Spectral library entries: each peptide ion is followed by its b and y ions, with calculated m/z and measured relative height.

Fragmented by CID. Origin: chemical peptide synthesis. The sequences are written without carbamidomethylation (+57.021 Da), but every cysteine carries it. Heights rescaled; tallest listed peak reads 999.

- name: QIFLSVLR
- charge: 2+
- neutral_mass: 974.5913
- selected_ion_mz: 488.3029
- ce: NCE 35
|m/z|Intensität|Zuordnung|
|---|---|---|
|175.12|80|y1|
|242.15|110|b2|
|288.20|300|y2|
|367.73|230|y6++|
|387.27|270|y3|
|389.22|60|b3|
|424.27|30|y7++|
|474.30|999|y4|
|502.30|20|b4|
|587.39|230|y5|
|589.33|30|b5|
|688.40|30|b6|
|734.46|450|y6|
|801.49|10|b7|
|847.54|10|y7|
END

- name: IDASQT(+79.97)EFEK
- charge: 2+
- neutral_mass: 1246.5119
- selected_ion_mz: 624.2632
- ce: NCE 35
|m/z|Intensität|Zuordnung|
|---|---|---|
|229.12|450|b2|
|276.16|90|y2|
|300.16|260|b3|
|387.19|70|b4|
|423.22|260|y3|
|431.17|50|y6++|
|474.69|90|y7++|
|510.21|599|y8++|
|515.25|200|b5|
|552.27|210|y4|
|567.72|200|y9++|
|696.26|20|b6|
|733.28|300|y5|
|825.30|50|b7|
|861.34|140|y6|
|948.37|529|y7|
|972.37|30|b8|
|1019.41|999|y8|
|1101.41|180|b9|
|1134.44|260|y9|
END

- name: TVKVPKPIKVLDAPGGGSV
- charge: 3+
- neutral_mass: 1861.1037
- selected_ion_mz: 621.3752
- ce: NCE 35
|m/z|Intensität|Zuordnung|
|---|---|---|
|201.12|59|b2|
|205.12|59|y2|
|262.14|15|y3|
|319.16|15|y4|
|327.22|44|b6++|
|329.22|73|b3|
|376.18|29|y5|
|428.29|264|b4|
|432.29|88|b8++|
|473.24|382|y6|
|496.34|191|b9++|
|500.28|132|y11++|
|525.34|59|b5|
|544.27|220|y7|
|545.87|852|b10++|
|556.82|309|y12++|
|602.41|470|b11++|
|605.35|176|y13++|
|653.43|44|b6|
|659.30|132|y8|
|659.93|441|b12++|
|669.39|73|y14++|
|695.45|720|b13++|
|717.92|118|y15++|
|743.97|279|b14++|
|750.49|118|b7|
|767.45|294|y16++|
|772.38|367|y9|
|800.99|543|b16++|
|829.50|735|b17++|
|831.50|529|y17++|
|863.57|147|b8|
|871.45|59|y10|
|873.02|999|b18++|
|881.04|44|y18++|
|999.55|29|y11|
|1112.63|29|y12|
|1318.85|15|b12|
END

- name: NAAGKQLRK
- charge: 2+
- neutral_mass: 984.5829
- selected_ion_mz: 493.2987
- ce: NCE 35
|m/z|Intensität|Zuordnung|
|---|---|---|
|147.11|68|y1|
|186.09|318|b2|
|257.12|250|b3|
|303.21|91|y2|
|314.15|91|b4|
|336.73|227|y5++|
|365.24|227|y6++|
|400.76|999|y7++|
|416.30|318|y3|
|420.25|409|b8++|
|436.28|409|y8++|
|442.24|136|b5|
|544.36|568|y4|
|570.30|91|b6|
|672.45|386|y5|
|683.38|45|b7|
|729.47|908|y6|
|800.51|454|y7|
|839.48|227|b8|
END

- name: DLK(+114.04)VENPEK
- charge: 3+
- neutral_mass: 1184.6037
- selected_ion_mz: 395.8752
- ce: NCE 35
|m/z|Intensität|Zuordnung|
|---|---|---|
|147.11|40|y1|
|187.11|30|y3++|
|229.12|260|b2|
|236.13|100|b3++|
|244.13|50|y4++|
|276.16|30|y2|
|285.67|50|b4++|
|308.65|60|y5++|
|350.19|150|b5++|
|358.18|999|y6++|
|373.21|170|y3|
|407.21|20|b6++|
|455.74|20|b7++|
|471.26|500|b3|
|479.25|929|y7++|
|487.25|310|y4|
|520.26|40|b8++|
|535.80|90|y8++|
|570.32|50|b4|
|616.29|200|y5|
|699.37|20|b5|
|715.36|60|y6|
END

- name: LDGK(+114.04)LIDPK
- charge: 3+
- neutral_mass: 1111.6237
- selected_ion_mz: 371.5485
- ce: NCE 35
|m/z|Intensität|Zuordnung|
|---|---|---|
|147.11|20|y1|
|229.12|180|b2|
|236.64|30|y4++|
|244.17|999|y2|
|264.64|110|b4++|
|293.18|30|y5++|
|321.18|180|b5++|
|359.19|120|y3|
|377.73|80|b6++|
|435.24|909|b7++|
|442.76|100|y7++|
|472.28|210|y4|
|500.28|140|y8++|
|528.28|80|b4|
|585.36|70|y5|
|641.36|190|b5|
END

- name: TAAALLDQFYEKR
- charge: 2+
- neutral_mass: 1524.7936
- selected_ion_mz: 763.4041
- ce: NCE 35
|m/z|Intensität|Zuordnung|
|---|---|---|
|244.13|80|b3|
|303.21|200|y2|
|315.17|100|b4|
|428.25|140|b5|
|432.26|100|y3|
|493.24|30|y7++|
|541.33|100|b6|
|549.78|90|y8++|
|595.32|190|y4|
|606.32|230|y9++|
|641.84|340|y10++|
|656.36|170|b7|
|676.35|10|b12++|
|677.36|629|y11++|
|712.88|70|y12++|
|742.39|240|y5|
|784.42|20|b8|
|870.45|809|y6|
|931.49|50|b9|
|985.47|999|y7|
|1094.55|30|b10|
|1098.56|869|y8|
|1211.64|290|y9|
|1223.59|70|b11|
|1282.68|90|y10|
|1351.69|20|b12|
|1353.72|60|y11|
END